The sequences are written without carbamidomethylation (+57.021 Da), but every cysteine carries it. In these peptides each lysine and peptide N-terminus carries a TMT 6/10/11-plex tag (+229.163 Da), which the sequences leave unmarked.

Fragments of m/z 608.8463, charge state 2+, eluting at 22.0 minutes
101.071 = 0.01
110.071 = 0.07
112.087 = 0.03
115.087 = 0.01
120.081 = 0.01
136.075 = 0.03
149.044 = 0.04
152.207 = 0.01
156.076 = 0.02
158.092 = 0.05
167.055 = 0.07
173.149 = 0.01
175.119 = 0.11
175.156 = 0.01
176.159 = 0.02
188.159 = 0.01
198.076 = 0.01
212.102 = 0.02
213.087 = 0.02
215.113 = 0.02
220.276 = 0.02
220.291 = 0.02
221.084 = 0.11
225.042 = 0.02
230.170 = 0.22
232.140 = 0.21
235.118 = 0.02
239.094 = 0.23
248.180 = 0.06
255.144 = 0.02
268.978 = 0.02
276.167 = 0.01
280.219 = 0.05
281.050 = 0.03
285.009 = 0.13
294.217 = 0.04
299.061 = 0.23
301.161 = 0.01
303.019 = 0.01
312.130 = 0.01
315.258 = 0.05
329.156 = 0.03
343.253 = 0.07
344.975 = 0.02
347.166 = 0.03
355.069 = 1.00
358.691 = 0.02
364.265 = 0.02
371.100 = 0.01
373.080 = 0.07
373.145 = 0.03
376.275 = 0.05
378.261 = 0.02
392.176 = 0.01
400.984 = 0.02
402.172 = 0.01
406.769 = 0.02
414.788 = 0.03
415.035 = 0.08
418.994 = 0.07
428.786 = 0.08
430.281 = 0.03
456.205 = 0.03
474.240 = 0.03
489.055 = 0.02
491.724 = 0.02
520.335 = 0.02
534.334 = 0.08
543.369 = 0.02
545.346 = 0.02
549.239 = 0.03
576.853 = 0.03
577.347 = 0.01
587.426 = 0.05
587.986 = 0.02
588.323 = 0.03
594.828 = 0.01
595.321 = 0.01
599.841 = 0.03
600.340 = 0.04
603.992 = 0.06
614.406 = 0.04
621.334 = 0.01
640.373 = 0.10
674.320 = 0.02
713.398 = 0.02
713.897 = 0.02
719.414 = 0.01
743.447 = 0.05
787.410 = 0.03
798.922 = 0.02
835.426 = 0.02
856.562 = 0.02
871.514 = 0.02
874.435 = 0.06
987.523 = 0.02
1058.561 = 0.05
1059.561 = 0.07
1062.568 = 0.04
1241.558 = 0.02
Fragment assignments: y1 (175.119) | y2 (232.140) | y4 (474.240) | y6 (674.320) | y7 (787.410) | y8 (874.435) | b1 (343.253) | b2 (430.281) | b3 (543.369) | b4 (614.406) | b5 (743.447) | b6 (871.514) | y1-NH3 (158.092) | y2-NH3 (215.113) | y3-NH3 (329.156) | a1 (315.258) | precursor-H2O^2 (599.841) | Imm-Q (101.071) | Imm-R-NH3 (112.087) | cleaved tag (230.170) | precursor-H2O^2 isotope (600.340)
Top hit: ISLAEQNGR
Conf.: high, 99%
Lower-ranked matches: none close
Formula: C48[13C]4H90N15[15N]O17 | Calculated monoisotopic mass: 1215.6774 Da | Precursor mass error: +0.5 ppm | Explained intensity: 23% | Cleavages seen: 8 of 8 | Precursor neutral mass: 1215.678 Da | Order not shown by the fragments: none

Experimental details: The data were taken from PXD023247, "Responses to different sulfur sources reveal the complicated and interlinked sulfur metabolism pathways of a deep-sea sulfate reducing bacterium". In terms of species, the sample is from Oceanidesulfovibrio marinus. Experimental condition: run type: fraction series; strain: CS1; material: cells. The digesting enzyme was trypsin. Acquisition: HCD on Q Exactive Plus.